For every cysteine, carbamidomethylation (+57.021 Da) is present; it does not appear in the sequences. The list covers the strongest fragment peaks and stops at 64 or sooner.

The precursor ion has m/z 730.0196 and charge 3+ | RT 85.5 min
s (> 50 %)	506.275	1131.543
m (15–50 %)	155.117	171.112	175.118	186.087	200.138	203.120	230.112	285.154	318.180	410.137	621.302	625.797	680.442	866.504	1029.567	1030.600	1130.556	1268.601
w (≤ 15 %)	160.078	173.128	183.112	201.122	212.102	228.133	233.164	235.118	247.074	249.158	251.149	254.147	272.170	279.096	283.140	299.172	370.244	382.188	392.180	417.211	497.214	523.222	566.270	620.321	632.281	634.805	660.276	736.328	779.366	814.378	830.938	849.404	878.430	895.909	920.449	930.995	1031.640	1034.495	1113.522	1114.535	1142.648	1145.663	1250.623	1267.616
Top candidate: VANLYDMIHPNALDN[Deamidated]MTVR
Reliability: confident
Modifications: deamidation on N15
Elemental formula: C94H150N26O30S2
Calculated mass: 2187.0453 Da
Bonds covered: 13 of 18
Protein: Peroxiredoxin (bcp3, A0A0K2GCR5)
Location: 104-122
Observed mass: 2187.037 Da
Labelled peaks:
171.112 b_2+
173.128 internal-TV-CO
175.118 y_1+
183.112 internal-TV-H2O
186.087 internal-AN
200.138 internal-NL-CO
201.122 internal-TV
212.102 internal-PN
228.133 internal-NL
235.118 internal-HP
247.074 internal-DM
251.149 internal-IH
279.096 internal-YD
283.140 internal-PNA
285.154 b_3+
299.172 internal-ANL
382.188 internal-MIH
392.180 internal-LYD
410.137 internal-YDM
497.214 internal-DMIH
506.275 y_4+
523.222 internal-LYDM
566.270 y_10++
621.302 y_5+
625.797 b_11-H2O++
634.805 b_11++
736.328 y_6+
814.378 y_14++
849.404 y_7+
895.909 y_15++
920.449 b_8+
1034.495 y_9+
1113.522 y_10-H2O+
1114.535 y_10-H2O+ M+1
1131.543 y_10+
1268.601 b_11+

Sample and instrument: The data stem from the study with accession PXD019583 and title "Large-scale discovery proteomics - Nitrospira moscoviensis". The sample was prepared from Nitrospira moscoviensis. Experimental condition: run type: fraction series; strain: M-1; genome: NZ_CP011801.1; material: cells; medium: NOB mineral salts medium with nitrite; setting: membrane bioreactor, steady state; extract: soluble protein fraction, high pH reversed-phase fractionated; fraction: high pH fraction 6. Proteins were proteolysed with trypsin. MS/MS acquired on Q Exactive.